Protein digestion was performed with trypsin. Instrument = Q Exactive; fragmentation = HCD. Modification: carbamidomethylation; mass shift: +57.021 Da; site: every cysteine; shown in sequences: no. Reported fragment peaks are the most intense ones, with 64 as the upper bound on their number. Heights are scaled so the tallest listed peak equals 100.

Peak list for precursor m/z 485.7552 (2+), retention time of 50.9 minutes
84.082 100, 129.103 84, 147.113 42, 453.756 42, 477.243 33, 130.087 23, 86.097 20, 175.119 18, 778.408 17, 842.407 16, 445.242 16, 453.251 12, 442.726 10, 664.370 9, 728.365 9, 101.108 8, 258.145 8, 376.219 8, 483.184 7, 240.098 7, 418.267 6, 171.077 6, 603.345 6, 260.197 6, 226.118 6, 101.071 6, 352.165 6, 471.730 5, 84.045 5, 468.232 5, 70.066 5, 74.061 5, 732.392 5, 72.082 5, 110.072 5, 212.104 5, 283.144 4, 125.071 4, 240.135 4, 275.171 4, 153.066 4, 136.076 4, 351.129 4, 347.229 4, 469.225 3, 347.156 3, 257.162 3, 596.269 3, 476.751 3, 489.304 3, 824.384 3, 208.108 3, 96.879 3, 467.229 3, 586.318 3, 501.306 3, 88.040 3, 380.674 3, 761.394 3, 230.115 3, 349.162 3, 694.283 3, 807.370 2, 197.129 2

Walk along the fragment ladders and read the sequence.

Precursor record: m/z 485.7552 | charge 2+ | neutral mass 969.496 Da.

The y series is read from the C-terminus and starts from water plus a proton (19.018):
y1 147.113: +128.095 = K
y2 260.197: +113.084 = L/I
y3 347.229: +87.032 = S
y4 418.267: +71.038 = A
y6 728.365: +310.098 = perhaps M(+15.99) + Y (order unknown)
y7 842.407: +114.042 = N
From the last y ion to the whole peptide (MH+): 128.10 = K

Sequence with mass gaps: KN(310.098 Da)ASLK. Any L could be I.

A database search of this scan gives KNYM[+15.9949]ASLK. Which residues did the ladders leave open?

310.098: YM[+15.9949], 310.099 by calculation
The peptide's calculated mass is 969.495 Da.

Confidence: 99%
Peak identities: 147.113 [y1], 260.197 [y2], 347.229 [y3], 418.267 [y4], 728.365 [y6], 842.407 [y7], 129.103 [y1-H2O], 130.087 [y1-NH3], 501.306 [y5-CH4SO], 664.370 [y6-CH4SO], 778.408 [y7-CH4SO], 226.118 [b2-NH3], 694.283 [b6-NH3], 347.156 [b6-H2O 2+], 807.370 [b7-NH3], 101.108 [a1], 453.756 [parent-CH4SO 2+], 476.751 [parent-H2O 2+], 477.243 [parent-NH3 2+], 84.082 [K-NH3 immonium], 86.097 [L/I immonium], 136.076 [Y immonium]